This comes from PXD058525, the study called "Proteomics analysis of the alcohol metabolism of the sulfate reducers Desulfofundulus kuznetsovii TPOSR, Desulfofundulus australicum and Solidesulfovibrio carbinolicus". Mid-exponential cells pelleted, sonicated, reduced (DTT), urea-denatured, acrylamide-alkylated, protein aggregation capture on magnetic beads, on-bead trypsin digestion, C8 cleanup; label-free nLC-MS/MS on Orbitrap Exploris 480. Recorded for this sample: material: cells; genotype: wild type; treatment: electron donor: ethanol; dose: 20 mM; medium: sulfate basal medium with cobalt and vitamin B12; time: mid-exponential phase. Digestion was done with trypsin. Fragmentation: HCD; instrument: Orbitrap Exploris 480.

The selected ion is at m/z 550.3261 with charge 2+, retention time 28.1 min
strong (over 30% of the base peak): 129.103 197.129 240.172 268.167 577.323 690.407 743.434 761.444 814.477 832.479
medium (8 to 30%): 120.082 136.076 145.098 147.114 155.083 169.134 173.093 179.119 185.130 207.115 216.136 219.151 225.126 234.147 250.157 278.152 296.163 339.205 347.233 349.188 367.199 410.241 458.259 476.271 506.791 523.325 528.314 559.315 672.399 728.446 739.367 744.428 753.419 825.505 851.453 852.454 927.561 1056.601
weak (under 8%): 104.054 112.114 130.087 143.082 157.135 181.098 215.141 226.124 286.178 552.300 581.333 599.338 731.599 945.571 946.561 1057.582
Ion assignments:
- y1 +K, 147.114
- y2 +S, 234.147
- y3 +L, 347.233
- y4 +E, 476.271
- y5 +T, 577.323
- y6 +L, 690.407
- y7 +A, 761.444
- y8 +A, 832.479
- y9 +L, 945.571
- b2 +AT(-h2o), 155.083
- b3 +L, 268.167
- b4 +A, 339.205
- b5 +A, 410.241
- b6 +L, 523.325
- b8 +TE, 753.419
- y1-H2O, 129.103
- y1-NH3, 130.087
- y2-H2O, 216.136
- y4-H2O, 458.259
- y5-H2O, 559.315
- y6-H2O, 672.399
- y7-H2O, 743.434
- y7-NH3, 744.428
- y8-H2O, 814.477
- y9-H2O, 927.561
- b3-H2O, 250.157
- a3, 240.172
- internal AA, 143.082
- internal LA-CO, 157.135
- internal T(-h2o)L-CO, 169.134
- internal T(-h2o)L-H2O, 179.119
- internal LA, 185.130
- internal T(-h2o)L, 197.129
- internal LT, 215.141
- internal ALT, 286.178
Possible peptides: {"AT(-h2o)LAALTELSK": "more likely than not"}